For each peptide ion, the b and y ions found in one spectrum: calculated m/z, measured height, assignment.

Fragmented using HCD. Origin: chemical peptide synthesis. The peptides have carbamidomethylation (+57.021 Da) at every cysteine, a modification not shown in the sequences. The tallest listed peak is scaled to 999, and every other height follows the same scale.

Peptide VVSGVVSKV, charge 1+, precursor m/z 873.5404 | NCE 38
675.404   50 "y7"
442.266   300 "b5"
432.282   150 "y4"
343.198   999 "b4"
333.213   230 "y3"
286.176   140 "b3"
246.181   250 "y2"
199.144   360 "b2"

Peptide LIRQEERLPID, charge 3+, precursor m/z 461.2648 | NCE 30
640.378   20 "b5"
634.852   90 "y10^2"
624.875   210 "b10^2"
613.367   10 "y5"
578.309   100 "y9^2"
568.333   100 "b9^2"
519.806   999 "b8^2"
463.264   410 "b7^2"
344.182   20 "y3"
247.129   20 "y2"
227.175   20 "b2"
134.045   200 "y1"

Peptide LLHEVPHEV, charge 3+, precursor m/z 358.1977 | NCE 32
846.410   40 "y7"
709.352   120 "y6"
689.398   40 "b6"
592.345   60 "b5"
580.309   90 "y5"
493.277   180 "b4"
481.241   999 "y4"
480.251   160 "y8^2"
478.253   20 "b8^2"
423.709   619 "y7^2"
384.188   569 "y3"
364.234   450 "b3"
247.129   30 "y2"
241.124   20 "y4^2"
227.175   20 "b2"
118.086   120 "y1"